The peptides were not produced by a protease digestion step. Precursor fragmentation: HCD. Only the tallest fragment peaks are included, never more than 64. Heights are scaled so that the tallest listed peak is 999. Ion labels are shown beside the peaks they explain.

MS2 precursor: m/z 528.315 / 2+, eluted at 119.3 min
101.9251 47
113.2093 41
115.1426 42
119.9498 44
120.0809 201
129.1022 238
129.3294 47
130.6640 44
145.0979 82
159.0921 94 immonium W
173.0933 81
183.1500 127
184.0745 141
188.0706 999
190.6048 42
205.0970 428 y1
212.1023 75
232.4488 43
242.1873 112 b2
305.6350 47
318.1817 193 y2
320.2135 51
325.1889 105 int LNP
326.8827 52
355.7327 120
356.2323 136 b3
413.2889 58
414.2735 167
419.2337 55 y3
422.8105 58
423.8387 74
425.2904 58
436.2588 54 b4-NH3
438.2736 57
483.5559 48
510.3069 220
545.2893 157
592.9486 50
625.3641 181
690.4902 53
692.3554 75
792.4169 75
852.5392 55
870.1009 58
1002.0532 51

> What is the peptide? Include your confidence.
KLNPALTLW 99%

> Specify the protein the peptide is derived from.
Putative ATP-dependent RNA helicase TDRD12 (TDRD12, Q587J7), residues 236 to 244.

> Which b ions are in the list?
b2 and b3.

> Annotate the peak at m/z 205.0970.
Peak m/z 205.0970 -> y1: the last residue (W), charge 1+.